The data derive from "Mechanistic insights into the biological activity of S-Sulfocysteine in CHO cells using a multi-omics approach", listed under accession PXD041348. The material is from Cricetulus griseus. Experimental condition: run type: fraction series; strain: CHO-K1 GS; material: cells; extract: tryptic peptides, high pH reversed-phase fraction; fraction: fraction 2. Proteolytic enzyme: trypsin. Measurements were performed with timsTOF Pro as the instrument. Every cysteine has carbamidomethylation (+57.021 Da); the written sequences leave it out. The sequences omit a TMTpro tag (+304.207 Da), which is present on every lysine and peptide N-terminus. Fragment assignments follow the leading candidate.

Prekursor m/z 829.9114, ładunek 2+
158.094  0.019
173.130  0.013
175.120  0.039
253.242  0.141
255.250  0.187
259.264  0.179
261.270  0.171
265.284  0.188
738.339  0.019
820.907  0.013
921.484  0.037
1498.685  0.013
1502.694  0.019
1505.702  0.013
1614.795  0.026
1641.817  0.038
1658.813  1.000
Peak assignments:
| m/z | ion |
|---|---|
| 175.12 | y1 |
| 921.48 | y8 |
| 738.34 | b4 |
| 158.09 | y1-NH3 |
| 820.91 | precursor-H2O(2+) |
| 1658.81 | precursor |
Rank 1: GCTDNMTLTVSR [0.60]